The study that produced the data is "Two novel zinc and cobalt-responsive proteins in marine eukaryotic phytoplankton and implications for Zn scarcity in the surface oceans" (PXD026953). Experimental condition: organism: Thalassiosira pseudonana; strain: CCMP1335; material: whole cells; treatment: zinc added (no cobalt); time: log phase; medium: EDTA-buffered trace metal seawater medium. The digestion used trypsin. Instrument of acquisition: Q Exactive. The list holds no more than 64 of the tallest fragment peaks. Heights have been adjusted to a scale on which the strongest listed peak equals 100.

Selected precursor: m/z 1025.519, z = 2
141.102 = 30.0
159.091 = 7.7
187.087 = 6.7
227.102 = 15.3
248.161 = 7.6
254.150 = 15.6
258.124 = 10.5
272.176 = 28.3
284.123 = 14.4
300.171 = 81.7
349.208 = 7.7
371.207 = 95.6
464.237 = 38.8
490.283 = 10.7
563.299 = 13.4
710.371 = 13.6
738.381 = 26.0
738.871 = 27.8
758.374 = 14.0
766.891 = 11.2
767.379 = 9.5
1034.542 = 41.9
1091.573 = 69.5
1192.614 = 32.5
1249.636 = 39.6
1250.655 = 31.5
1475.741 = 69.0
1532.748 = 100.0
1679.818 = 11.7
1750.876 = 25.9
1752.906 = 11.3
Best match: IWAFGPEGTGPNLFVDTTK [firm]
Mods: none
Chemical formula: C96H140N22O28
Intensity explained: 84%
Bond coverage: 13 of 18
Peak assignments: immonium W = 159.091; int. PE = 227.102; y2 = 248.161; int. WA = 258.124; a2 = 272.176; int. GPE = 284.123; b2 = 300.171; y3 = 349.208; b3 = 371.207; y4 = 464.237; y5 = 563.299; y6 = 710.371; y14++ = 738.381; y15-NH3++ = 758.374; y15++ = 766.891; y9 = 1034.542; y10 = 1091.573; y11 = 1192.614; y12 = 1249.636; y14 = 1475.741; y15 = 1532.748; y16 = 1679.818; y17 = 1750.876